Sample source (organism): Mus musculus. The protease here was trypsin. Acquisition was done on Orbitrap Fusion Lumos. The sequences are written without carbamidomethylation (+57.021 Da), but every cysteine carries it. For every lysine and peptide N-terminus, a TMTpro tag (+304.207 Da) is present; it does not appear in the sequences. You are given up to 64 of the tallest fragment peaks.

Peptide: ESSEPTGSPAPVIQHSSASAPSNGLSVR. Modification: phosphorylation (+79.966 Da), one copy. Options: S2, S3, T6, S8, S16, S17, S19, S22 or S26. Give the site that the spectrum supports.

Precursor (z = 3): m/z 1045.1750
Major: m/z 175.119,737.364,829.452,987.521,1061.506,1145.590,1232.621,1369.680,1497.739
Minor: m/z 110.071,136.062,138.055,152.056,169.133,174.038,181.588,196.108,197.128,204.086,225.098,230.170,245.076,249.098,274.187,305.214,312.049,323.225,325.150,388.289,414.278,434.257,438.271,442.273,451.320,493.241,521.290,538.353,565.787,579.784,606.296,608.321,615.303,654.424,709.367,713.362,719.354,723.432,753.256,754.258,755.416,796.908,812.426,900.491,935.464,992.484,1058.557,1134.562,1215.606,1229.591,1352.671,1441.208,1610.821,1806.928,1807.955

Position of the modification: S8. Written out: ESSEPTGS(ph)PAPVIQHSSASAPSNGLSVR. For b6 at 935.464 and b7 at 992.484, S8 gives a match and placement on T6 gives none. Checked against b3 at 608.321, b4 at 737.364 and b6 at 935.464: S8 fits, no fit for S3. Take b3 at 608.321, b4 at 737.364 and b6 at 935.464: this evidence fits S8 and not S2.

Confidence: 99%
Fragment matches: immonium H (110.071) | internal-PV-CO (169.133) | y1 (175.119) | internal-PV (197.128) | internal-HS (225.098) | y2 (274.187) | whole tag (305.214) | b1 (434.257) | internal-PVIQ (438.271) | b2 (521.290) | b3 (608.321) | a4 (709.367) | b4-H2O (719.354) | b4 (737.364) | y16-H2O²⁺ (796.908) | y8-NH3 (812.426) | y8 (829.452) | y9 (900.491) | b6 (935.464) | y10 (987.521) | b7 (992.484) | y11 (1058.557) | b8-H3PO4 (1061.506) | y12 (1145.590) | y13-NH3 (1215.606) | b10-H3PO4 (1229.591) | y13 (1232.621) | y14 (1369.680) | y15 (1497.739) | y16 (1610.821) | y18 (1806.928)